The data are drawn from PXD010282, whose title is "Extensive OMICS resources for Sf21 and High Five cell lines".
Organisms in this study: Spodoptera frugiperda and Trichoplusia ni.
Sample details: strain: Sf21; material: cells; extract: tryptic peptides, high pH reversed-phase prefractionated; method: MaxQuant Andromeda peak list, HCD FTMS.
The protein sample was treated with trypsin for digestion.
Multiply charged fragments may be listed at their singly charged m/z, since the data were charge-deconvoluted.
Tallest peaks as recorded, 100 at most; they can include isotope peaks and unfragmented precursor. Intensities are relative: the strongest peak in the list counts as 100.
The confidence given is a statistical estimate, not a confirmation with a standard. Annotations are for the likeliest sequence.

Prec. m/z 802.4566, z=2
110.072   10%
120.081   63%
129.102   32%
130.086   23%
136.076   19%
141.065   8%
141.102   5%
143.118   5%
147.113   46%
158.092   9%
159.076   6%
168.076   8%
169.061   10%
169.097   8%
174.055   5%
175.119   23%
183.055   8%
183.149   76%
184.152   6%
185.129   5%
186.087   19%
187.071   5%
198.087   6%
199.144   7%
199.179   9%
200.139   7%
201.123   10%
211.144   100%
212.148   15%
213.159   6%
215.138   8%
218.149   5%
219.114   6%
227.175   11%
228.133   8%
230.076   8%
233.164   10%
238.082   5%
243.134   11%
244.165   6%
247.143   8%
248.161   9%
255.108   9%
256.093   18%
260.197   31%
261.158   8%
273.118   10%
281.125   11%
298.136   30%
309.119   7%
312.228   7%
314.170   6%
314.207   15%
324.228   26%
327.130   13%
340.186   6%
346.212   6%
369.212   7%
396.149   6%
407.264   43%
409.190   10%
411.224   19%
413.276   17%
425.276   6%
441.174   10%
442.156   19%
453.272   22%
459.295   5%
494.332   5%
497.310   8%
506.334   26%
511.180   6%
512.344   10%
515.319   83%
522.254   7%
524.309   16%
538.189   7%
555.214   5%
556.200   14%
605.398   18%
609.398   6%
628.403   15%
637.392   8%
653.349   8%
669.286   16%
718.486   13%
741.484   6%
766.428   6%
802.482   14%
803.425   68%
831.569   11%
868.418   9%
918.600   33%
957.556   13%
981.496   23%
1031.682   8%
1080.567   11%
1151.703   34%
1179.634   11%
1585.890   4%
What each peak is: Imm-F (120.081) | y1 (147.113) | y3 (407.264) | y8 (918.600) | y1-18 (129.102) | y2 (260.197) | y4 (506.334) | y1-17 (130.086) | b10-18 (981.496) | b5-17 (442.156) | b2 (186.087) | y5 (605.398) | b3-17 (256.093) | int(SIIV) (413.276) | b7-17 (669.286) | int(ISI) (314.207) | b6-17 (556.200) | b4-17 (327.130) | y6 (718.486) | y7 (831.569) | b11-18 (1080.567) | b12-18 (1179.634) | b3 (273.118) | b2-17 (169.061) | b5-18 (441.174) | b3-18 (255.108) | b9-18 (868.418) | a2 (158.092) | b2-18 (168.076) | y9 (1031.682) | int(IVV) (312.228) | int(VVF) (346.212) | int(IVVF) (459.295) | b6-18 (555.214)
Candidates, best first:
1. QGSADNISIIVVFLK [secure, 99%]
Chemical formula: C73H122N18O22; Calculated monoisotopic mass: 1602.8981 Da; Intensity explained: 40%; Bonds covered: 11 of 14; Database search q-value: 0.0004; Residues the ladder does not order: Q1-G2, A4-N6